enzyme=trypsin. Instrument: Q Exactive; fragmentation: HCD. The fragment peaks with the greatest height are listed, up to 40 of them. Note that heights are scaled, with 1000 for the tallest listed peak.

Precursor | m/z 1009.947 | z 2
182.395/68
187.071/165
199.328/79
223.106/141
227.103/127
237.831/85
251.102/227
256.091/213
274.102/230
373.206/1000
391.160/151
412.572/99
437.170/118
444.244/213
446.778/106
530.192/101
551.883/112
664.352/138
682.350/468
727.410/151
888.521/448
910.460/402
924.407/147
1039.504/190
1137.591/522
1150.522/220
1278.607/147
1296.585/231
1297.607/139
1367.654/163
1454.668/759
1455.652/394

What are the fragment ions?
- y3+ +PEK, 373.206
- y4+ +A, 444.244
- y6+ +HT, 682.350
- y8+ +ID, 910.460
- y9+ +E, 1039.504
- y11+ +EQ, 1296.585
- y12+ +A, 1367.654
- y13+ +S, 1454.668
- b2+ +GE, 187.071
- b3+ +S, 274.102
- b4+ +Y, 437.170
- y10-NH3+, 1150.522
- y11-H2O+, 1278.607
- b3-H2O+, 256.091
- internal-SY-CO, 223.106
- internal-PE, 227.103
- internal-SY, 251.102

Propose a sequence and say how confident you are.
1. GESYQSAEQEIDHTAPEK, probability 99%

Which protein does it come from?
Uncharacterized protein YLR257W (YLR257W, Q06146), residues 195 to 212.

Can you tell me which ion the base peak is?
Ion y3+ is the peak at m/z 373.206: the last 3 residues (PEK), charge 1+.

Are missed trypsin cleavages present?
Count: 0.

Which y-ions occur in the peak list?
y3, y4, y6, y8, y9, y11, y12 and y13.